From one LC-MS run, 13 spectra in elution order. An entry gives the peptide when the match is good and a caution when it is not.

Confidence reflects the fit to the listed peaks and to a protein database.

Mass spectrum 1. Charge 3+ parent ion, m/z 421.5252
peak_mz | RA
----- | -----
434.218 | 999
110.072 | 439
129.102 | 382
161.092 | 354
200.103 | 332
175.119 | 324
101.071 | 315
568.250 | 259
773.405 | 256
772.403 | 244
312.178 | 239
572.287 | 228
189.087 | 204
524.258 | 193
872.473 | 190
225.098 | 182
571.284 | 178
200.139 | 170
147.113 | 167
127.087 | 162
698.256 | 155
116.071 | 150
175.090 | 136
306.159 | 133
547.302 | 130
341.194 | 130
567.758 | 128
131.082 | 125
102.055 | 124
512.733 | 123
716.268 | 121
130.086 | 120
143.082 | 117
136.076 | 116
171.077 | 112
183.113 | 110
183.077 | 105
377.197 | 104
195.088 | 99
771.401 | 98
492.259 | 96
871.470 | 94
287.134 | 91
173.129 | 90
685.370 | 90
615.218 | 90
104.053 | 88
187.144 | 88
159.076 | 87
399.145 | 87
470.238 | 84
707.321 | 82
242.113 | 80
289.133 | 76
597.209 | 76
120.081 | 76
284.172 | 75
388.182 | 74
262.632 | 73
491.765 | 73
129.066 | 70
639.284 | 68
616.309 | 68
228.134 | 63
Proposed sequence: TC[+57.0215]HSETLGAMR
Probability: 99%
Not ruled out: none
Monoisotopic mass: 1261.5543 Da | Intensity explained: 29% | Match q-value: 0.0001 | Measured neutral mass: 1261.554 Da
Peak labels: 434.22: y4 | 110.07: immonium H | 175.12: y1 | 698.26: b6-H2O | 306.16: y2 | 547.30: y5 | 102.06: immonium E | 716.27: b6 | 377.20: y3 | 615.22: b5 | 104.05: immonium M | 399.15: b3 | 289.13: y2-NH3 | 597.21: b5-H2O

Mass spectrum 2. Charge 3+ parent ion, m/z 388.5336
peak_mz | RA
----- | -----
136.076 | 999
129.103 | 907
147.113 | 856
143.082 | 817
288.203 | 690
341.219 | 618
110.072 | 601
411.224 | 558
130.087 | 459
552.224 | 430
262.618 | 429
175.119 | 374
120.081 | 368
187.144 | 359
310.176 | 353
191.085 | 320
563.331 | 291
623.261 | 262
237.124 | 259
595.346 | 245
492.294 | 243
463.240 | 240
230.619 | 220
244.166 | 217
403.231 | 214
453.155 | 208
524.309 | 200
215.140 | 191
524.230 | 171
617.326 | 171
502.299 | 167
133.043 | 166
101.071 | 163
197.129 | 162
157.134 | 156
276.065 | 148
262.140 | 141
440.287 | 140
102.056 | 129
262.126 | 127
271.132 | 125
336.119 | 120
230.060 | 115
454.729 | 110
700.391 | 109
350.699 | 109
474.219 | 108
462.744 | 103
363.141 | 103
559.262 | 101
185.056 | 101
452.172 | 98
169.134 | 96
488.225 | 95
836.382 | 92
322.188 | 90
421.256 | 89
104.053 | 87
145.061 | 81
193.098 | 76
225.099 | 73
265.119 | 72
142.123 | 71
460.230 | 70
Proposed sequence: QM[+15.9949]HGVAITYK
Probability: 99%
Not ruled out: none
Monoisotopic mass: 1162.5805 Da | Intensity explained: 44% | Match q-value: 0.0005 | Measured neutral mass: 1162.579 Da
Peak labels: 136.08: immonium Y | 129.10: y1-H2O | 147.11: y1 | 341.22: int. GVAI | 110.07: immonium H | 411.22: y3 | 130.09: y1-NH3 | 552.22: b5-NH3 | 310.18: y2 | 623.26: b6-NH3 | 595.35: y5 | 453.16: b4-NH3 | 524.31: y4 | 101.07: a1 | 452.17: b4-H2O | 104.05: immonium M
Likely also present: SMQNHAAVFR, 3+, precursor 387.53. Ions: 175.12: y1 | 322.19: y2 | 421.26: y3 | 492.29: y4 | 563.33: y5 | 700.39: y6

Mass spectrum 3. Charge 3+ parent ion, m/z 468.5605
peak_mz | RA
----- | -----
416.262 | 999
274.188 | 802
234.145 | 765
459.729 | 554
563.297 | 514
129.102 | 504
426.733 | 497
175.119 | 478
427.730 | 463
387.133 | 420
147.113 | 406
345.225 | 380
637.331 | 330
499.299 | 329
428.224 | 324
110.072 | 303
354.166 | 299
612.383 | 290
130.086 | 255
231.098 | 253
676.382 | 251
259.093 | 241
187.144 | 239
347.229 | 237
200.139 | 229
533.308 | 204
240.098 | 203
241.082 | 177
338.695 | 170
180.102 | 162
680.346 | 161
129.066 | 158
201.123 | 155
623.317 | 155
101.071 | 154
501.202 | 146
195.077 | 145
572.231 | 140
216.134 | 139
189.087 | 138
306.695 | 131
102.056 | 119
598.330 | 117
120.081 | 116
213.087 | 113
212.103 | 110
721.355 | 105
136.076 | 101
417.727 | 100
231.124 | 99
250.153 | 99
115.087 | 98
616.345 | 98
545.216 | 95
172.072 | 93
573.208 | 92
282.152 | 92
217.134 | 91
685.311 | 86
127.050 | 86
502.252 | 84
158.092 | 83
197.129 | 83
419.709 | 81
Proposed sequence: GNTQATAHSFDVR
Probability: 90%
Not ruled out: none
Monoisotopic mass: 1402.6589 Da | Intensity explained: 15% | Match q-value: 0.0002 | Measured neutral mass: 1402.660 Da
Peak labels: 274.19: y2 | 175.12: y1 | 110.07: immonium H | 623.32: y5 | 101.07: immonium Q | 120.08: immonium F | 172.07: b2 | 502.25: y9++ | 158.09: y1-NH3
Likely also present: EELM[+15.9949]AAVR, 2+, precursor 467.74. Ions: 259.09: b2 | 345.23: y3 | 416.26: y4 | 563.30: y5 | 676.38: y6

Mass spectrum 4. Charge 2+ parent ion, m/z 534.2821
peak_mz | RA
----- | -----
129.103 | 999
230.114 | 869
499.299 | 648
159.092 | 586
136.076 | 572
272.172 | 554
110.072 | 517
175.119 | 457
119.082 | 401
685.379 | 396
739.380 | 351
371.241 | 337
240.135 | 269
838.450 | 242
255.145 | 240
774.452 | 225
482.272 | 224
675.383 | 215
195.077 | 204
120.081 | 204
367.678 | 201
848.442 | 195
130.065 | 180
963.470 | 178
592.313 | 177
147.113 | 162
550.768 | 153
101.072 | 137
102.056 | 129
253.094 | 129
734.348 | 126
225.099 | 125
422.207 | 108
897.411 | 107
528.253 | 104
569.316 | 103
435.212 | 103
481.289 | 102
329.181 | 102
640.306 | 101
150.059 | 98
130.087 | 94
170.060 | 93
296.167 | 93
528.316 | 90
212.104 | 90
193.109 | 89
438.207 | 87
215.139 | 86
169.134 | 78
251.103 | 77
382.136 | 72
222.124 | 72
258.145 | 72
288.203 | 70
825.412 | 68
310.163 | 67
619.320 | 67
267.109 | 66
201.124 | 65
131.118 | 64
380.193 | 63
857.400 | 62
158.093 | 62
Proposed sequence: TQVFGLM[+15.9949]QK
Probability: 99%
Not ruled out: none
Monoisotopic mass: 1066.5481 Da | Intensity explained: 32% | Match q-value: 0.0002 | Measured neutral mass: 1066.550 Da
Peak labels: 129.10: y1-H2O | 230.11: b2 | 739.38: y6 | 838.45: y7 | 774.45: y7-CH4SO | 675.38: y6-CH4SO | 120.08: immonium F | 592.31: y5 | 147.11: y1 | 101.07: immonium Q | 422.21: y3 | 329.18: b3 | 130.09: y1-NH3 | 528.32: y5-CH4SO | 212.10: b2-H2O | 258.15: y2-NH3
Likely also present: EKIEHDYWQVPR, 3+, precursor 533.94. Ions: 175.12: y1 | 272.17: y2 | 371.24: y3 | 499.30: y4 | 685.38: y5 | 848.44: y6 | 963.47: y7

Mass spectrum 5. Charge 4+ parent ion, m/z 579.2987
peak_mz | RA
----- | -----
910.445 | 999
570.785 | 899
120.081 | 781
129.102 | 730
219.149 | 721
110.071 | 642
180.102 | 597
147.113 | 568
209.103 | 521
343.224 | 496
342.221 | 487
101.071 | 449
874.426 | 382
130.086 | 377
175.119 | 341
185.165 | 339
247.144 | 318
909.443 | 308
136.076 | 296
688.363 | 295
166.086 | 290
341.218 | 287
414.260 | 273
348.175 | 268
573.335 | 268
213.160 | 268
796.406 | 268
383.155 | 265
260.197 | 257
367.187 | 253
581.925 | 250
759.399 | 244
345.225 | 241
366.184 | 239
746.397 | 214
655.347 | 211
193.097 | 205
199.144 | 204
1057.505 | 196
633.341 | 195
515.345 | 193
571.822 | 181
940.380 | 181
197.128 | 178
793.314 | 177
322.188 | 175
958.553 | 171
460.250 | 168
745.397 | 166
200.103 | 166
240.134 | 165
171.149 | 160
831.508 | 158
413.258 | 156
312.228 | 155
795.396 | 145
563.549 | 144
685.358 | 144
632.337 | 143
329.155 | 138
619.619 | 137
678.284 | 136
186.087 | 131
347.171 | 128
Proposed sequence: LM[+15.9949]KEDGTTLHDGYHELVVLK
Probability: 90%
Not ruled out: none
Monoisotopic mass: 2313.1675 Da | Intensity explained: 22% | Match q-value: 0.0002 | Measured neutral mass: 2313.166 Da
Peak labels: 129.10: y1-H2O | 110.07: immonium H | 147.11: y1 | 342.22: y6-NH3++ | 130.09: y1-NH3 | 136.08: immonium Y | 260.20: y2 | 581.93: b15+++ | 655.35: y11++ | 197.13: b2-CH4SO | 685.36: y18+++ | 619.62: b16+++

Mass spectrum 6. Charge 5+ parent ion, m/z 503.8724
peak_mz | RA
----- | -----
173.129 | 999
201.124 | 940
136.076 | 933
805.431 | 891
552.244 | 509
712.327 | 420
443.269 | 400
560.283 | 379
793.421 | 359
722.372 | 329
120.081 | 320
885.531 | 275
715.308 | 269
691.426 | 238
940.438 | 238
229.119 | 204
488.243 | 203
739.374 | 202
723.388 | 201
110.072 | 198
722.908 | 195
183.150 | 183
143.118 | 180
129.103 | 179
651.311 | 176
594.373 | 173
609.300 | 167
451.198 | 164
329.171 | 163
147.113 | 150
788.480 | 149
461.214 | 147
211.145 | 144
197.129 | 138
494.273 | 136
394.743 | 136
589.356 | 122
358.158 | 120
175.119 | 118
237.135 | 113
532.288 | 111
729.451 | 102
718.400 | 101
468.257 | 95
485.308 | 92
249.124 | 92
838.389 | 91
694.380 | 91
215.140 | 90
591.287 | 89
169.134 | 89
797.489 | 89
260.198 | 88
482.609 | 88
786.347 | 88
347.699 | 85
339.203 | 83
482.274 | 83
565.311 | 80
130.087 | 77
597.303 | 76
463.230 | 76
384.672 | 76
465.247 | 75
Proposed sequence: ELSREDLDLPPEHVPPPPRPPK
Probability: 90%
Not ruled out: none
Monoisotopic mass: 2514.3231 Da | Intensity explained: 28% | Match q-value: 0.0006 | Measured neutral mass: 2514.326 Da
Peak labels: 712.33: b6-H2O | 443.27: y8++ | 560.28: int. PPEHV | 885.53: y8 | 691.43: y6 | 940.44: b8-H2O | 110.07: immonium H | 722.91: y13++ | 129.10: y1-H2O | 594.37: y5 | 147.11: y1 | 788.48: y7 | 461.21: int. PPEH | 394.74: y7++ | 468.26: b4-H2O | 215.14: a2 | 482.61: y13+++ 13C | 482.27: y13+++ | 130.09: y1-NH3 | 597.30: b5-H2O | 463.23: int. PEHV
Likely also present: DIVHSGLAYTM[+15.9949]ER, 3+, precursor 503.25. Ions: 175.12: y1 | 229.12: b2 | 451.20: y3 | 465.25: b4 | 552.24: y4 | 609.30: b6 | 715.31: y5 | 786.35: y6 | 793.42: b8

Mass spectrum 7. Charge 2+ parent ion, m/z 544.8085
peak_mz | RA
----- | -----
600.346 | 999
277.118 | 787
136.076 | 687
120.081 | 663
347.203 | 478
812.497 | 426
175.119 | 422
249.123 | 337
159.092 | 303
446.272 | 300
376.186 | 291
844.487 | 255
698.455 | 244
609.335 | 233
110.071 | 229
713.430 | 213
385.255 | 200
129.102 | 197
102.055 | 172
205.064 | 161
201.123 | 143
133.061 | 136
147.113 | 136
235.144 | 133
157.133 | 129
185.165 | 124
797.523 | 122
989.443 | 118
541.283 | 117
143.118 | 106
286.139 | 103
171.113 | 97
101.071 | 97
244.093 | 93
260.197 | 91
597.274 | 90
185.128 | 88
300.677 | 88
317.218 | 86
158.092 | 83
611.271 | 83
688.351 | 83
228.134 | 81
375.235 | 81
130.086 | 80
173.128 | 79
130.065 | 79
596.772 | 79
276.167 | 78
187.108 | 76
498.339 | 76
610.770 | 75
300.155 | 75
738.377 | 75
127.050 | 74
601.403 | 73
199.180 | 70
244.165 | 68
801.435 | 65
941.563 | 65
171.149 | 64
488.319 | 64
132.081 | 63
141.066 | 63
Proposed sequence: M[+15.9949]GSVSLIPLR
Probability: 90%
Not ruled out: FEVIPQSIR - 5%
More than one peptide fits the precursor and some of the fragments.
Monoisotopic mass: 1087.6060 Da | Intensity explained: 12% | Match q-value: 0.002 | Measured neutral mass: 1087.602 Da
Peak labels (first sequence): 175.12: y1 | 698.46: y6 | 385.26: y3 | 205.06: b2 | 797.52: y7 | 158.09: y1-NH3 | 498.34: y4 | 141.07: b2-CH4SO
Likely also present: IADPEHDHTGFLTEYVATR, 4+, precursor 543.76. Ions: 185.13: b2 | 276.17: y2 | 300.16: b3 | 347.20: y3 | 446.27: y4 | 609.34: y5 | 738.38: y6

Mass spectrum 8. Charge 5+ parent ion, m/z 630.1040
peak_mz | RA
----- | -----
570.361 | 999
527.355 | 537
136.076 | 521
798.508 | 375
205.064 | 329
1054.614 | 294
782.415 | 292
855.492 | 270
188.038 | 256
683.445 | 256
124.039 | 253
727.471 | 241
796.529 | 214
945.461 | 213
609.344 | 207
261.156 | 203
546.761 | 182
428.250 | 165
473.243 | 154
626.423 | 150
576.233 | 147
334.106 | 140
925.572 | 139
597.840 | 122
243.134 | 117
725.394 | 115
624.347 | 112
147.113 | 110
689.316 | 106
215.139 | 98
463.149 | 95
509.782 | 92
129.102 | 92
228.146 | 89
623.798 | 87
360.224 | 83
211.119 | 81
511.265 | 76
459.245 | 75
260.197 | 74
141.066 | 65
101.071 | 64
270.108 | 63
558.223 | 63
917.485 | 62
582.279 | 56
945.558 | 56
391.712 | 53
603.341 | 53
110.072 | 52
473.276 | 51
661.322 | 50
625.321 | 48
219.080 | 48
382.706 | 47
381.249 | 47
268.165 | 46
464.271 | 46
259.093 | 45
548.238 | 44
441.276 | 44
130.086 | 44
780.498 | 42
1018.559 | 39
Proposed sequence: YYQHLYSIHLAEQPEDSTM[+15.9949]QLADHIK
Probability: 60%
Not ruled out: other - 40%
Measured neutral mass: 3145.484 Da
Peak labels: 136.08: immonium Y | 147.11: y1 | 129.10: y1-H2O | 260.20: y2 | 101.07: immonium Q | 110.07: immonium H | 130.09: y1-NH3
Likely also present: ARPGEITGYM[+15.9949]ATVPGLLK, 3+, precursor 630.68. Ions: 228.15: b2 | 511.27: b5 | 527.36: y5 | 624.35: b6 | 626.42: y6 | 725.39: b7 | 727.47: y7 | 782.42: b8 | 798.51: y8

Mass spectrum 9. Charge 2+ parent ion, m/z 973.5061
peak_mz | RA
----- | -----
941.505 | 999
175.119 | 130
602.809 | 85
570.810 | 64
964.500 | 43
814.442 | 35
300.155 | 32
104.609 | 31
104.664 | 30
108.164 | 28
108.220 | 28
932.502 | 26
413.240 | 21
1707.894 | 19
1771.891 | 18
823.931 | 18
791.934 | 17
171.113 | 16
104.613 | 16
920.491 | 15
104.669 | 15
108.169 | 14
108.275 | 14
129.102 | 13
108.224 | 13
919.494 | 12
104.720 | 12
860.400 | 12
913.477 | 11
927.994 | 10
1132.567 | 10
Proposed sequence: GLEILTDM[+15.9949]SRPVQLSDR
Probability: 90%
Not ruled out: none
Monoisotopic mass: 1944.9939 Da | Intensity explained: 83% | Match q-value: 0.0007 | Measured neutral mass: 1944.998 Da
Peak labels: 941.51: precursor-CH4SO++ | 175.12: y1 | 602.81: y10++ | 570.81: y10-CH4SO++ | 964.50: precursor-H2O++ | 814.44: y7 | 300.16: b3 | 413.24: b4 | 1707.89: b16-CH4SO | 1771.89: b16 | 823.93: y14++ | 791.93: y14-CH4SO++ | 171.11: b2 | 1132.57: b10

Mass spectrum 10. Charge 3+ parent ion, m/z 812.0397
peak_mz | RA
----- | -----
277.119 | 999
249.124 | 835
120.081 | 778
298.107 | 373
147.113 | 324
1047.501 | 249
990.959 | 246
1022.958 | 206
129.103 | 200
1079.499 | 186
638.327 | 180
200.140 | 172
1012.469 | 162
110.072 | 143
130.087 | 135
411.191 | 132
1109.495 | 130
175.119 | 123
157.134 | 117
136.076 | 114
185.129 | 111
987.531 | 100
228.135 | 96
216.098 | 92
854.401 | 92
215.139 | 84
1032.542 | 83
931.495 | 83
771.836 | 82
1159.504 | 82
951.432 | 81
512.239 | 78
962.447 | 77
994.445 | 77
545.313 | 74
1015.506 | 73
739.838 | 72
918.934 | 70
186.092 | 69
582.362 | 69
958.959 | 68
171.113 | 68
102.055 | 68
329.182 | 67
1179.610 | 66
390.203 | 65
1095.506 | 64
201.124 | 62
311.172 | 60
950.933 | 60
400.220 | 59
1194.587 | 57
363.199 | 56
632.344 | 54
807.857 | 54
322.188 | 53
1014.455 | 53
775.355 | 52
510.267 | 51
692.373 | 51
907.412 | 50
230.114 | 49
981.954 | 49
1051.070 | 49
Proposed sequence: FELGSSSIAHM[+15.9949]VM[+15.9949]GTTDQFSTR
Probability: 99%
Not ruled out: none
Monoisotopic mass: 2433.0941 Da | Intensity explained: 63% | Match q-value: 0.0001 | Measured neutral mass: 2433.097 Da
Peak labels: 277.12: b2 | 249.12: a2 | 120.08: immonium F | 1047.50: y20-CH4SO++ | 990.96: y19-CH4SO++ | 1022.96: y19++ | 1079.50: y20++ | 638.33: y5 | 1012.47: y9 | 110.07: immonium H | 175.12: y1 | 157.13: int. IA-CO | 185.13: int. IA | 854.40: y7 | 771.84: y13++ | 1159.50: y10 | 951.43: y17++ 13C | 962.45: y18-CH4SO++ | 994.45: y18++ | 739.84: y13-CH4SO++ | 918.93: y17-CH4SO++ | 171.11: int. LG | 102.06: immonium E | 390.20: b3 | 1095.51: y10-CH4SO | 201.12: int. SI | 950.93: y17++ | 363.20: y3 | 322.19: int. IAH | 510.27: y4 | 907.41: y16++

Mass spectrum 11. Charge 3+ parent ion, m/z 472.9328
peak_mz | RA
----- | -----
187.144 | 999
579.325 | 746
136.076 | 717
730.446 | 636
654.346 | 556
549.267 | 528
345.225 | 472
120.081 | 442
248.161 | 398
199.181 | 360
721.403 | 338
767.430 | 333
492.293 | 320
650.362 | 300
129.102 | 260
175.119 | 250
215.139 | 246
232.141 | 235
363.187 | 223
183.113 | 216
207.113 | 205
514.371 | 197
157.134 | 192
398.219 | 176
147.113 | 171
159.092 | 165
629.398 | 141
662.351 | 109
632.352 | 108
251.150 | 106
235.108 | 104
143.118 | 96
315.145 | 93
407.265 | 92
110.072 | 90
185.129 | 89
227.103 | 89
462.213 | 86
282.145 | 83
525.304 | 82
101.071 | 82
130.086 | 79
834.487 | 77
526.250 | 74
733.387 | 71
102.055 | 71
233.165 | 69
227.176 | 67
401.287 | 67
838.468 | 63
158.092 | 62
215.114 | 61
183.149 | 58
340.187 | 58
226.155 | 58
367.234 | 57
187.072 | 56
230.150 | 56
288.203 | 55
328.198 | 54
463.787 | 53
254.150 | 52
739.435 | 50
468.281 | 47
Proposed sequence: KPELGELASFLGR
Probability: 99%
Not ruled out: none
Monoisotopic mass: 1415.7773 Da | Intensity explained: 36% | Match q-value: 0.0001 | Measured neutral mass: 1415.777 Da
Peak labels: 579.33: y5 | 654.35: b6 | 345.23: y3 | 120.08: immonium F | 767.43: b7 | 492.29: y4 | 650.36: y6 | 175.12: y1 | 232.14: y2 | 632.35: y6-H2O | 525.30: b5 | 526.25: int. PELGE | 102.06: immonium E | 838.47: b8 | 158.09: y1-NH3 | 215.11: y2-NH3 | 340.19: int. PEL | 226.16: b2 | 328.20: y3-NH3 | 254.15: b5-H2O++ | 739.44: a7 | 468.28: b4
Likely also present: TLTDLLLR, 2+, precursor 472.79. Ions: 215.14: b2 | 288.20: y2 | 401.29: y3 | 514.37: y4 | 629.40: y5 | 730.45: y6

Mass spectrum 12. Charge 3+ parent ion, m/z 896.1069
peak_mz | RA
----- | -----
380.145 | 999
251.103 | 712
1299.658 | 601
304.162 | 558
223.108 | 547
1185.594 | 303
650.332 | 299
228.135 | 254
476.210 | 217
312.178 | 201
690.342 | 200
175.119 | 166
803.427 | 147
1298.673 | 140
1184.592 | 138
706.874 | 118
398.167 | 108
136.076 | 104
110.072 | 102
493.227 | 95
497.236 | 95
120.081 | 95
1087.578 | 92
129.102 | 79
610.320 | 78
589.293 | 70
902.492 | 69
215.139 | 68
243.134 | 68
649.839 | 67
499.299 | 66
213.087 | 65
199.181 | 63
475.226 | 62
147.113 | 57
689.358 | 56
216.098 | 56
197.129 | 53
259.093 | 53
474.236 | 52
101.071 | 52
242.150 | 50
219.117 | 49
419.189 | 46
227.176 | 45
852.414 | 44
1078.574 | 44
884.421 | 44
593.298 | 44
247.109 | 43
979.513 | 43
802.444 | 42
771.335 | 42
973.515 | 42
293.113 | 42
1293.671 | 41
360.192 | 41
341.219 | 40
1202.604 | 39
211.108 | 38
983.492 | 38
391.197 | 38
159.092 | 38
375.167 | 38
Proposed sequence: RFTVELPDC[+57.0215]SLTHFVLGDATDHR
Probability: 60%
Not ruled out: other - 40%
Measured neutral mass: 2685.299 Da
Peak labels: 312.18: y2 | 175.12: y1 | 110.07: immonium H | 120.08: immonium F | 852.41: b14++ | 884.42: y8 | 771.34: y7 | 983.49: y9

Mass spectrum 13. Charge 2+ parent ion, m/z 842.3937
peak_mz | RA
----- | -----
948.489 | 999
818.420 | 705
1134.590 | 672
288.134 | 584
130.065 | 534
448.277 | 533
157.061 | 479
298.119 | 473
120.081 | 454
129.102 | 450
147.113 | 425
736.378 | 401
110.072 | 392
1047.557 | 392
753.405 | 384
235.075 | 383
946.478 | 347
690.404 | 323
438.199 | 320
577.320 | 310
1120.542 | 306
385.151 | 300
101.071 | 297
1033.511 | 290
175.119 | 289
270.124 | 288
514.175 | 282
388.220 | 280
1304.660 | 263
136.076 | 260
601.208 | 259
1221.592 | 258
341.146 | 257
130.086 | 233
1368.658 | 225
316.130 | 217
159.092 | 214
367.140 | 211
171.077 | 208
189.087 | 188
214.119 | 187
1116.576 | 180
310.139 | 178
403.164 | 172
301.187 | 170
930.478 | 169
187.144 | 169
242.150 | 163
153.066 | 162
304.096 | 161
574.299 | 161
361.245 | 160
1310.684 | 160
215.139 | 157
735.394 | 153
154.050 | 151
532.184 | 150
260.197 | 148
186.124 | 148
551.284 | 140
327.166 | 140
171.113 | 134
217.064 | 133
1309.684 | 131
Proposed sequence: EWSM[+15.9949]SVEELESTIK
Probability: 99%
Not ruled out: none
Monoisotopic mass: 1682.7709 Da | Intensity explained: 41% | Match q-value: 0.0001 | Measured neutral mass: 1682.773 Da
Peak labels: 948.49: y8 | 1134.59: y10 | 288.13: a2 | 448.28: y4 | 298.12: b2-H2O | 129.10: y1-H2O | 147.11: y1 | 1047.56: y9 | 690.40: y6 | 577.32: y5 | 385.15: b3-H2O | 1304.66: y12-CH4SO | 130.09: y1-NH3 | 1368.66: y12 | 316.13: b2 | 159.09: immonium W | 1116.58: y10-H2O | 403.16: b3 | 930.48: y8-H2O | 361.25: y3 | 532.18: b4-H2O | 260.20: y2
Likely also present: QLLHNFPPDQLTSSGAPFWSGPK, 3+, precursor 842.09. Ions: 242.15: b2 | 301.19: y3 | 388.22: y4 | 574.30: y5 | 753.41: b6 | 818.42: y7 | 946.48: y9 | 1033.51: y10 | 1120.54: y11 | 1221.59: y12

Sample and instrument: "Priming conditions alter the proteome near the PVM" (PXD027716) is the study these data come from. Organism of origin: Mus musculus. The study maps proteins near the Toxoplasma gondii parasitophorous vacuole membrane in infected mouse bone marrow-derived dendritic cells primed in different ways (unprimed, Pam3CSK4, IFN gamma, IFN gamma plus Pam3CSK4). Vacuole membrane regions or GBP2-positive vacuole regions were photo-biotinylated by AutoSTOMP, enriched and identified by label-free proteomics. Only one run is deposited here. Sample details: strain: T. gondii ME49 expressing GFP and luciferase; material: bone marrow-derived dendritic cells; treatment: Toxoplasma gondii infection; time: 2 h post-infection. Proteolysis was carried out with trypsin. Acquired on Q Exactive HF with HCD.